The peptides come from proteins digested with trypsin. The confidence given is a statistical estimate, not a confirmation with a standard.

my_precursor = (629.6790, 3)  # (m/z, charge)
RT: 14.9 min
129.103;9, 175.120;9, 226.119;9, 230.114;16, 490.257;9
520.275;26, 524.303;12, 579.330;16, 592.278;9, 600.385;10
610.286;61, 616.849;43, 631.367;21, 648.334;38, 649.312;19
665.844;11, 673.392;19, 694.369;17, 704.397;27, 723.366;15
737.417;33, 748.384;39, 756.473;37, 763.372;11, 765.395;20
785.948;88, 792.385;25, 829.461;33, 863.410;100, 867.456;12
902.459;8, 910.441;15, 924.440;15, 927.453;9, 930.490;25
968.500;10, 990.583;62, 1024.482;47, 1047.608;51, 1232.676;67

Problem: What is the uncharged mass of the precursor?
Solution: 1886.015 Da. Working: subtract the proton mass 1.00728 from the m/z, then multiply by 3.

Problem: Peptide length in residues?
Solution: Length: 20 residues.

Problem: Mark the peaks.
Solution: 175.120 y1 +R, 600.385 y6, 756.473 y8 +GV, 990.583 y10 +PH, 1047.608 y11 +G, 524.303 y11²⁺, 1232.676 y13 +GQ, 616.849 y13²⁺, 673.392 y14²⁺ +L, 737.417 y16²⁺ +GA, 785.948 y17²⁺ +P, 829.461 y18²⁺ +S, 230.114 b2 +TQ, 226.119 int PGA

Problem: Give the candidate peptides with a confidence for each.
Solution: TQSPGALGQGPHGVVVVGAR
Confidence: 0.99
Next best: none in contention

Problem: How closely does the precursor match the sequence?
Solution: The error is +1.5 ppm, given a calculated m/z of 629.6780.